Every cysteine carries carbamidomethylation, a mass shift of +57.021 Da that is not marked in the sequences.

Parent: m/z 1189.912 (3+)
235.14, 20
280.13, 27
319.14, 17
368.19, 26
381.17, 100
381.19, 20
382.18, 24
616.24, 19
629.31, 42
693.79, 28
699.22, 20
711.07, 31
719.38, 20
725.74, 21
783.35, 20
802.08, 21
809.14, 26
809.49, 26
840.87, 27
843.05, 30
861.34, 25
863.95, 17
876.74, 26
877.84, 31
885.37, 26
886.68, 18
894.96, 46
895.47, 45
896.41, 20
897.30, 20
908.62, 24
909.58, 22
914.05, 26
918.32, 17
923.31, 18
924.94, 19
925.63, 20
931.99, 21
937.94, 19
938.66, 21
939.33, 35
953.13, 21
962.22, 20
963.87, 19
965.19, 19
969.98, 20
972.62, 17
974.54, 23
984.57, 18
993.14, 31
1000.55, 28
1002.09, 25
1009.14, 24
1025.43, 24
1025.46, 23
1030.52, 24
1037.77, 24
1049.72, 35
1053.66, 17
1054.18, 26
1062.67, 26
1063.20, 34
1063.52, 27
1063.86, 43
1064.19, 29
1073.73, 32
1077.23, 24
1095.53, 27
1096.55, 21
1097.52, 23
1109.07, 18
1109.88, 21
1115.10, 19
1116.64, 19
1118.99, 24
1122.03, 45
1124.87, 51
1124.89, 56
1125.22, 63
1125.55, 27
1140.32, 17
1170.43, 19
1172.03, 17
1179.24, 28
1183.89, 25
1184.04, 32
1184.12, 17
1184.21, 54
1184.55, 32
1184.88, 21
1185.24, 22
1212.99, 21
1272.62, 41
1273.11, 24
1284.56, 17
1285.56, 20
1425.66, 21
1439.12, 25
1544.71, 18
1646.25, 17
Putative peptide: TQGKVVGQTTPESFEKAPQVTESIESSELVTTC
Conf.: 0.90
Alternatives: none found
Formula: C151H247N39O58S; Theoretical neutral mass: 3566.7298 Da; Cleavages seen: 9 of 32; Termini: one end was not made by the enzyme
Fragment matches:
* 280.13 = y2
* 381.17 = y3
* 809.49 = y7
* 1025.43 = y9
* 1284.56 = y23++
* 1000.55 = b10
* 1097.52 = b11
* 894.96 = b17++
* 629.31 = b18+++
* 1272.62 = b24++
* 1544.71 = b29++
* 1063.20 = b30+++
* 1172.03 = b22++ or y21++
* 1184.21 = precursor-H2O+++

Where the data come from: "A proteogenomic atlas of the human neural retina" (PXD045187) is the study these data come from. organism=Homo sapiens. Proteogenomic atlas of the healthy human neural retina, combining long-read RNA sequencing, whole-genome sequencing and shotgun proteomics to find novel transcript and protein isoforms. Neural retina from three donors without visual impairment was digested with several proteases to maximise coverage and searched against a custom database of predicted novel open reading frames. Experimental condition: material: neural retina; clinical group: healthy (no visual impairment). Digestion was done with chymotrypsin. Instrument for these spectra: timsTOF Pro 2. The fragment scans are low resolution (about ±0.5 m/z).